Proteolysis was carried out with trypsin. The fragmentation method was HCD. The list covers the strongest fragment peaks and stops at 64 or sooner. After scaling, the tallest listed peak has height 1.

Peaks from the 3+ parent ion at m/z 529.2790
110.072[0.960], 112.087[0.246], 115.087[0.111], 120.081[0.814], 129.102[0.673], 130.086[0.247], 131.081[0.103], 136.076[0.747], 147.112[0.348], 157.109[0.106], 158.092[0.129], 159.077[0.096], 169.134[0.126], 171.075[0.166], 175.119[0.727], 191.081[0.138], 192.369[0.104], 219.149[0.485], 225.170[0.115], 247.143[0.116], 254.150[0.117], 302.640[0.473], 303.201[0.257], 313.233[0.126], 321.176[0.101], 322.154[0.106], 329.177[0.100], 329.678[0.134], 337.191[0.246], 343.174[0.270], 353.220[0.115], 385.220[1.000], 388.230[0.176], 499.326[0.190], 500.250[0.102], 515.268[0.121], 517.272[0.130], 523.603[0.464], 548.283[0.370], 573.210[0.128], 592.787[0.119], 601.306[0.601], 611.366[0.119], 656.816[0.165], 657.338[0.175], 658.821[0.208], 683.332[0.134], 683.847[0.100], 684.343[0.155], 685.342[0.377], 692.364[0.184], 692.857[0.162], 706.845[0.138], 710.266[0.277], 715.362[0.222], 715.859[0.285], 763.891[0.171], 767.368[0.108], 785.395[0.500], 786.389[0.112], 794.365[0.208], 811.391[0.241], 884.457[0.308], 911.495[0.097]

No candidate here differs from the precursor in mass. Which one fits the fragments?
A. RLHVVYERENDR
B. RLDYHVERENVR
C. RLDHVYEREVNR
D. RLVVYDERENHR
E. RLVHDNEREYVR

B.

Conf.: 0.99
Fragment assignments: 110.072 immonium H, 112.087 immonium R-NH3, 136.076 immonium Y, 157.109 y1-H2O, 158.092 y1-NH3, 175.119 y1, 337.191 y5^2+, 343.174 b5^2+, 385.220 b3, 388.230 y3, 500.250 y4-NH3, 517.272 y4, 523.603 parent-NH3^3+, 548.283 b4, 601.306 y9^2+, 658.821 y10^2+, 685.342 b5, 706.845 y11-NH3^2+, 715.362 y11^2+, 715.859 y11^2+ iso1, 785.395 y6-NH3, 884.457 y7-NH3